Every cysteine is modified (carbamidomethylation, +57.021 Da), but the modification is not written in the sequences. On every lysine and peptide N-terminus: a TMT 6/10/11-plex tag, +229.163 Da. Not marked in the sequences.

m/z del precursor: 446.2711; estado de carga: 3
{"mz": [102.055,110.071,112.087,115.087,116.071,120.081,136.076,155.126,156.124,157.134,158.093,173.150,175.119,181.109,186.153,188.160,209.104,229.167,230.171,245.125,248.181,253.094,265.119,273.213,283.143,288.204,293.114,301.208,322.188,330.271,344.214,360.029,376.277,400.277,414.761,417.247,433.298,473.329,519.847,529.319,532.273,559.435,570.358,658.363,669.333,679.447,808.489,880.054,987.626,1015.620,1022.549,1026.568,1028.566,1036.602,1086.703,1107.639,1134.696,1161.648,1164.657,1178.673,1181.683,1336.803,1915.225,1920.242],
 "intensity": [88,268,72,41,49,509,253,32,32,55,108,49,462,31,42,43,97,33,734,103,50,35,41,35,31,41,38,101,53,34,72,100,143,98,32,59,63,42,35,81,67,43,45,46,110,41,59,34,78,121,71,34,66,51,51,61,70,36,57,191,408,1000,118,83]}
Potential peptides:
* AVEEKFR [confident]
PTMs: only the fixed ones; Elemental formula: C55[13C]8H103N13[15N]2O16; Theoretical neutral mass: 1335.7916 Da; Bonds covered: 6 of 6; Source protein: Spectrin beta chain, non-erythrocytic 2 (SPTBN2, O15020); Location: 1465-1471; Order not shown by the fragments: none
Annotation: immonium E = 102.055, immonium R-NH3 = 112.087, immonium F = 120.081, y1-NH3+ = 158.093, y1+ = 175.119, tag ion = 230.171, a1+ = 273.213, b1+ = 301.208, y2+ = 322.188, b2+ = 400.277, b3+ = 529.319, b4+ = 658.363, y3+ = 679.447, y4+ = 808.489, a5+ = 987.626, b5+ = 1015.620, y6+ = 1036.602, precursor+ = 1336.803

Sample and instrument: Organism of origin: Homo sapiens. Proteins were cut into peptides with trypsin. The peptides were measured on Q Exactive HF-X. Multiply charged fragments may be listed at their singly charged m/z, since the data were charge-deconvoluted.